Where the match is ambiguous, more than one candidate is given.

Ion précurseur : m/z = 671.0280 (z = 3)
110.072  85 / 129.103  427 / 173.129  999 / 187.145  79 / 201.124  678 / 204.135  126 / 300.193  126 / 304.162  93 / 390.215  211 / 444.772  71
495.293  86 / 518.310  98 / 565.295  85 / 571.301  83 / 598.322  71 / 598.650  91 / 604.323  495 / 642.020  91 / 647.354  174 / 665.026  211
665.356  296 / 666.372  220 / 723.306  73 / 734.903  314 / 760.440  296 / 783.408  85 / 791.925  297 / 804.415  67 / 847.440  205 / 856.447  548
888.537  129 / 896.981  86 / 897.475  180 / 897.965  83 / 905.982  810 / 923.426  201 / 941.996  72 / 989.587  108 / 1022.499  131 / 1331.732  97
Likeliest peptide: SLVENHGGEVTKLEKWGK (confidence 99%)
Chemical formula: C89H143N25O28
Error: +4.3 ppm
Share of listed intensity explained: 92%
Protein match: Small ribosomal subunit protein bS6 (rpsF, A0A1M6D3X8)
Position in protein: 28-45
Observed mass: 2010.062 Da
Order not shown by the fragments: G7-E9, G17-K18
Peak identities:
immonium H	110.07
y1-H2O	129.10
a2	173.13
b2	201.12
y2	204.14
b3	300.19
y3	390.22
y7 2+	444.77
y8 2+	495.29
y4	518.31
y15 3+	571.30
y16 3+	604.32
y17 3+	642.02
y5	647.35
p-H2O 3+	665.03
p-NH3 3+	665.36
y12 2+	666.37
y13 2+	734.90
y6	760.44
y14-NH3 2+	783.41
y14 2+	791.93
y15-H2O 2+	847.44
y15 2+	856.45
y7	888.54
y16-H2O 2+	896.98
y16-NH3 2+	897.48
y16 2+	905.98
b9	923.43
y8	989.59
b10	1022.50
y12	1331.73

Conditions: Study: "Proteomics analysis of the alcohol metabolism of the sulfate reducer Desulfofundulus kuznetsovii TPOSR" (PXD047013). The sample originates from Desulfofundulus sp. TPOSR. Recorded for this sample: strain: TPOSR (DSM 110707); genome: GCF_011393055.1; material: cells; treatment: lactate (20 mM) as electron donor; time: mid-exponential phase. Proteolysis was carried out with trypsin. Instrument: Orbitrap Exploris 480, HCD.